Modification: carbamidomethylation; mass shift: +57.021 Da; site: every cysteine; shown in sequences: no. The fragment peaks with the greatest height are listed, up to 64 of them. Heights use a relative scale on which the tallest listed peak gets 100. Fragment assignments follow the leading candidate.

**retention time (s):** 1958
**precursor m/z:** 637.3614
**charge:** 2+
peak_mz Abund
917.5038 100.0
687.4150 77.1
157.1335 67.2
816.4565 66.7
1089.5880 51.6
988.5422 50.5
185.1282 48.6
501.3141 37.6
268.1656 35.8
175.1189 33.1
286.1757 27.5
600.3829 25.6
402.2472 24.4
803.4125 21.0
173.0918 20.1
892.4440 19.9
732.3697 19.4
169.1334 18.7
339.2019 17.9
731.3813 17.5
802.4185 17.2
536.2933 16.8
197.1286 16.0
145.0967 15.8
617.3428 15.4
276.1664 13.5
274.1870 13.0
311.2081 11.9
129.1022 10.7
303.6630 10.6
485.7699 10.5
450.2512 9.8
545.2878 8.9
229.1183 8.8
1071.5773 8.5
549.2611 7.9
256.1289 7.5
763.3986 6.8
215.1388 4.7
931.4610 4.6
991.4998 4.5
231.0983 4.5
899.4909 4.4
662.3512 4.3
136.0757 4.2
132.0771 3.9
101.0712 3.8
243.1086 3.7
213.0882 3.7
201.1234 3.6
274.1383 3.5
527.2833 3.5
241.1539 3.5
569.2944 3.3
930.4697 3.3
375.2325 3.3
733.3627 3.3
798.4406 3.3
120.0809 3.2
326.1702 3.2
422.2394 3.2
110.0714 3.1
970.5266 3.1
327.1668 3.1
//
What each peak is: y8 = 917.5038; y6 = 687.4150; a2 = 157.1335; y7 = 816.4565; y10 = 1089.5880; y9 = 988.5422; b2 = 185.1282; y4 = 501.3141; b3-H2O = 268.1656; y1 = 175.1189; b3 = 286.1757; y5 = 600.3829; y3 = 402.2472; internal TA = 173.0918; b4-H2O = 339.2019; y10-H2O(2+) = 536.2933; internal LT-H2O = 197.1286; internal TA-CO = 145.0967; y2 = 274.1870; y9-H2O(2+) = 485.7699; y8-H2O(2+) = 450.2512; y10-H2O = 1071.5773; internal TAT-H2O = 256.1289; internal LT = 215.1388; internal TE = 231.0983; y8-H2O = 899.4909; immonium Q = 101.0712; internal TE-H2O = 213.0882; internal TAT = 274.1383; b6-H2O = 569.2944; y7-H2O = 798.4406; y9-H2O = 970.5266
Likeliest peptide: ALTATESVVQVR
ID confidence: 99%
Modified residues: none; Error: +3.5 ppm; Matched intensity: 75%; Cleavages seen: 10 of 11; Measured neutral mass: 1272.708 Da; Residues whose order the peaks leave open: A1-L2

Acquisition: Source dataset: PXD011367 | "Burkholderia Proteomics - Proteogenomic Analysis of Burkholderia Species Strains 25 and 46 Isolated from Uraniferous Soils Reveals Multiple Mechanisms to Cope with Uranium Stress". Taxon: Burkholderia sp. H5.7(2011). Two Burkholderia strains isolated from uranium-contaminated soil were grown in microcosms with or without uranyl nitrate to study how they cope with uranium stress. Cell proteomes from treated and untreated cultures at day 1, the time of maximum uranium depletion, were compared by label-free shotgun proteomics alongside genome sequencing. Sample details: strain: SRS-46; genome: SAMN08567954; material: cells; treatment: uranyl nitrate; dose: 1000 µM uranium; time: 1 day; medium: 4 M medium with 0.04% yeast extract. Proteolytic enzyme: trypsin. Which instrument? Q Exactive.